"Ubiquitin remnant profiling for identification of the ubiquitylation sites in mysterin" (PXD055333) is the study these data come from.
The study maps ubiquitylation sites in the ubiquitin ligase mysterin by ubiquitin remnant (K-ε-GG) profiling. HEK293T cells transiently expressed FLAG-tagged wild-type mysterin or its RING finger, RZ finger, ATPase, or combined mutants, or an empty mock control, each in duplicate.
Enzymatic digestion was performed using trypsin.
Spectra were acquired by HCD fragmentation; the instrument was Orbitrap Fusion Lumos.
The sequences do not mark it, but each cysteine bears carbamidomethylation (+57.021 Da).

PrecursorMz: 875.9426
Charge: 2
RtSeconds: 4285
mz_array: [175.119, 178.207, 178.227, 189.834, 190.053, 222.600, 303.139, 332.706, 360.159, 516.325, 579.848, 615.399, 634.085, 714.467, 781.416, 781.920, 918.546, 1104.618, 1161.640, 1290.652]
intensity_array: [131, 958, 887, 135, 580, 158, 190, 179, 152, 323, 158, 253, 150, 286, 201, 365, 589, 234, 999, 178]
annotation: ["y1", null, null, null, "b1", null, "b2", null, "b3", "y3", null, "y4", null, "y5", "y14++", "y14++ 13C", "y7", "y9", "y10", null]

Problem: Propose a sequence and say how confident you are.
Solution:
1. [+42.0106]-M[+15.9949]LGTEGGEGFVVK[+114.0429]VR (prob. 0.99)

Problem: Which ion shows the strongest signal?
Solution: The ion y10 accounts for m/z 1161.640: the last 10 residues (GGEGFVVKVR), charge 1+.

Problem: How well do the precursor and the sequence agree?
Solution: Against the calculated m/z of 875.9433, the error is -0.8 ppm.

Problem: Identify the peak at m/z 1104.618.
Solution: What appears at m/z 1104.618 is y9, namely the last 9 residues (GEGFVVKVR), charge 1+.